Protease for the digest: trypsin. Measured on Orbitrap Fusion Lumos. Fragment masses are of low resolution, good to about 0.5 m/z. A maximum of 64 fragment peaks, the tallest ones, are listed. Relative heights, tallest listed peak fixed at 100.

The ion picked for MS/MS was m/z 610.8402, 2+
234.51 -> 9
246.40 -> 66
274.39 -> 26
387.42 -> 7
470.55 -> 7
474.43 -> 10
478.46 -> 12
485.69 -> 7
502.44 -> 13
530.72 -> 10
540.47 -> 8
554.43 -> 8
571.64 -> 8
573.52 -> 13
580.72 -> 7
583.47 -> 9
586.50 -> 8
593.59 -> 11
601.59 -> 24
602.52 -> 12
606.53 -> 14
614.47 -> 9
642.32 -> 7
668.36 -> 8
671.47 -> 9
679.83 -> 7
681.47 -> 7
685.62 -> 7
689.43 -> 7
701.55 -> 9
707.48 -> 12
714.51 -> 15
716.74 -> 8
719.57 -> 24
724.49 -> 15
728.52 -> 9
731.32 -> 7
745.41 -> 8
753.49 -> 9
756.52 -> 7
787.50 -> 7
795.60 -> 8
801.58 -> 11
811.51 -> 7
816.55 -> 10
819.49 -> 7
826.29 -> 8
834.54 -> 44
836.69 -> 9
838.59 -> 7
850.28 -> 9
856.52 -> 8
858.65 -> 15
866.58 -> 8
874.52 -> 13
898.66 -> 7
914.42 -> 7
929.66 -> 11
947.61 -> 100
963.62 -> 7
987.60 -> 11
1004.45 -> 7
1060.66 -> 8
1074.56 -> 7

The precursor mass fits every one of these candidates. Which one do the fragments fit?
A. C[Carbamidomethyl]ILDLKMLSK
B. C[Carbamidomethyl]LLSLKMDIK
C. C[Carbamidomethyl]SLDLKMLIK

Answer: A

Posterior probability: 99%
Peak labels: 234.51 is y2 +SK, 478.46 is y4 +ML, 606.53 is y5 +K, 719.57 is y6 +L, 834.54 is y7 +D, 947.61 is y8 +L, 1060.66 is y9 +I, 274.39 is b2 +C[Carbamidomethyl]I, 387.42 is b3 +L, 502.44 is b4 +D, 874.52 is b7 +LKM, 987.60 is b8 +L, 1074.56 is b9 +S, 701.55 is y6-H2O, 816.55 is y7-H2O, 929.66 is y8-H2O, 856.52 is b7-H2O, 246.40 is a2, 474.43 is a4 or y8++